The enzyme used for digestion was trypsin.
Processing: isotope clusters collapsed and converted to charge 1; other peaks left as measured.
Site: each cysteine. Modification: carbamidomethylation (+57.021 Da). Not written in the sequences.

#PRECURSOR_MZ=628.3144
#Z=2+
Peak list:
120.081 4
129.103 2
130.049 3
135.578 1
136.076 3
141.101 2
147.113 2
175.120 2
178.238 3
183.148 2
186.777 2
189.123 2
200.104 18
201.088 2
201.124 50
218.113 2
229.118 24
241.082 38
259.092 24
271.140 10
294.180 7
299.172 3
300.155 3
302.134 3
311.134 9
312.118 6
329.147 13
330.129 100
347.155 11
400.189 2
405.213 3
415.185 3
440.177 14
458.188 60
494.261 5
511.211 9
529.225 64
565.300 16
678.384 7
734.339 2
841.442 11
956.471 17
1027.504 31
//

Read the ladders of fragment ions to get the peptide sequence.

Precursor neutral mass is 1254.614 Da (m/z 628.3144, charge state 2+).

The y ions, taken from the C-terminus, build up from water plus a proton (19.018):
y1 147.113: +128.095 = K
y2 294.180: +147.067 = F
y4 494.261: +200.081 = tentatively A + E, order unknown
y5 565.300: +71.039 = A
y6 678.384: +113.084 = L/I
y7 841.442: +163.058 = Y
y8 956.471: +115.029 = D
y9 1027.504: +71.033 = A
MH+ exceeds the last y ion by 228.12, corresponding to tentatively D + L/I, or E + V, order unknown

b series from the N-terminal end, starting value H+ (1.007):
b2 229.118: +228.111 = tentatively D + L/I, or E + V, or M + P, order unknown
b3 300.155: +71.037 = A
b4 415.185: +115.030 = D

Sequence with mass gaps: <gap 228.111>ADYLA<gap 200.081>FK. Read L as L or I.

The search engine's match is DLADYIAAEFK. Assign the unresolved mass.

228.111 = DL (calculated 228.111)
200.081 = AE (calculated 200.080)
Peptide mass: 1254.613 Da (calculated).

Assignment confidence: confident, 99%
Fragment annotation: 120.081 imm F, 129.103 y1-H2O+, 136.076 imm Y, 147.113 y1+, 201.124 a2+, 229.118 b2+, 294.180 y2+, 300.155 b3+, 405.213 y3-H2O+, 415.185 b4+, 494.261 y4+, 565.300 y5+, 678.384 y6+, 841.442 y7+, 956.471 y8+, 1027.504 y9+